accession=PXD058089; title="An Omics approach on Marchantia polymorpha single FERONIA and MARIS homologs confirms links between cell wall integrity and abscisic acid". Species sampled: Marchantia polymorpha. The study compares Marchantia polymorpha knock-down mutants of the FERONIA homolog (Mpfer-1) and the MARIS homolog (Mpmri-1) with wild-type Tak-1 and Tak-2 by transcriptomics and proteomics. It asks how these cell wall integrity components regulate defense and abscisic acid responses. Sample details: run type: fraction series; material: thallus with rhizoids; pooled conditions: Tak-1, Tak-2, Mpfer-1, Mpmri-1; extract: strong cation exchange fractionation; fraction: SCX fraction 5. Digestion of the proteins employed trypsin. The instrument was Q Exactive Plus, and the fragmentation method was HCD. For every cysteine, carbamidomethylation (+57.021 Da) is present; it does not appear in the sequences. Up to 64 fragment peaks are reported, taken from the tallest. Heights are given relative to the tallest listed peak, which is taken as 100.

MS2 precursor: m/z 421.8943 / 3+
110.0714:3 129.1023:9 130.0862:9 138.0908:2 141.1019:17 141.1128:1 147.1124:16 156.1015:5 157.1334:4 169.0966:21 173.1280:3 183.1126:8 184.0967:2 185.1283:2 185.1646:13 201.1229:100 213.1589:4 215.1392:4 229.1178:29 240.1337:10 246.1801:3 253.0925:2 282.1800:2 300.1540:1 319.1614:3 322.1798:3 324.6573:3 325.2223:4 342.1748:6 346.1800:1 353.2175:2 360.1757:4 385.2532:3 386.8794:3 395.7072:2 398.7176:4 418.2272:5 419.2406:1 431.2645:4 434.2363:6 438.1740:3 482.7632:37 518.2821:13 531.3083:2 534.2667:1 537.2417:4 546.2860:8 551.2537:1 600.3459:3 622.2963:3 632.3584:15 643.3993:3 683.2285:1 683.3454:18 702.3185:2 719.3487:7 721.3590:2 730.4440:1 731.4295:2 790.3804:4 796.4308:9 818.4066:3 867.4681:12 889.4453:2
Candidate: DLAPAIHDNAVK (prob. 0.99)
Explained intensity: 74%
Cleavages seen: 9 of 11
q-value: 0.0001
Protein: Uncharacterized protein (Mp_5g06020, A0AAF6BFF6)
Peak assignments:
- immonium H, 110.0714
- y1-H2O, 129.1023
- y1-NH3, 130.0862
- internal-AP-CO, 141.1019
- y1, 147.1124
- internal-LA-CO, 157.1334
- internal-AP, 169.0966
- internal-LA, 185.1283
- a2, 201.1229
- b2, 229.1178
- internal-APA, 240.1337
- y2, 246.1801
- internal-HD, 253.0925
- internal-LAP, 282.1800
- b3, 300.1540
- y9^3, 322.1798
- y6^2, 342.1748
- internal-LAPA, 353.2175
- y7^2, 398.7176
- internal-PAIH, 419.2406
- y4, 431.2645
- y8^2, 434.2363
- internal-HDNA, 438.1740
- y9^2, 482.7632
- y10^2, 518.2821
- internal-PAIHD, 534.2667
- y5, 546.2860
- y6, 683.3454
- y7, 796.4308
- y8, 867.4681
Probably co-isolated: LVTIVGDK/2 at m/z 422.76, with b2 213.1589, y3 319.1614, y4 418.2272, y5 531.3083, y6 632.3584, y7 731.4295